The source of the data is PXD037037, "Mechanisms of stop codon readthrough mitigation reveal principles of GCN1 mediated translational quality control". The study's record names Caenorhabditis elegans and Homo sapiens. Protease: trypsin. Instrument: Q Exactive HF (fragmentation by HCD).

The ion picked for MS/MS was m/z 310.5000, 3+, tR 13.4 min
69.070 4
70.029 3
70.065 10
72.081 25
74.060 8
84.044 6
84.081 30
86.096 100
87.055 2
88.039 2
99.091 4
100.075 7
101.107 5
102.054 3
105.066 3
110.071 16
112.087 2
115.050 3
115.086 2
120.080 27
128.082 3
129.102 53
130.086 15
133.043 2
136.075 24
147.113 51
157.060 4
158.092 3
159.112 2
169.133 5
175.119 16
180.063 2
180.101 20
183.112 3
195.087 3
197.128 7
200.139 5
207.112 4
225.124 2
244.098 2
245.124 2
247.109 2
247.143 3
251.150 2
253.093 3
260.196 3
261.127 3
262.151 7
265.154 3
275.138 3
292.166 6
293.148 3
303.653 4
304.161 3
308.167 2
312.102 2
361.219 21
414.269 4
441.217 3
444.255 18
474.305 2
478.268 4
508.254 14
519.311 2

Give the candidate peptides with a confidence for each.
SNLHAM[Oxidation]IK 95%

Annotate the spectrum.
147.113 -> y1, 74.060 -> y1 2+, 260.196 -> y2, 478.268 -> y4, 308.167 -> y5 2+, 129.102 -> y1-H2O, 130.086 -> y1-NH3, 414.269 -> y4-CH4SO, 84.081 -> imm(K-NH3), 86.096 -> imm(L/I), 87.055 -> imm(N), 101.107 -> imm(K), 110.071 -> imm(H)

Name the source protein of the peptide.
Pre-mRNA-processing factor 40 homolog A (PRPF40A, O75400, Homo sapiens), residues 234 to 241.

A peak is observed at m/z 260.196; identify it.
The ion y2 accounts for m/z 260.196: the last 2 residues (IK), charge 1+.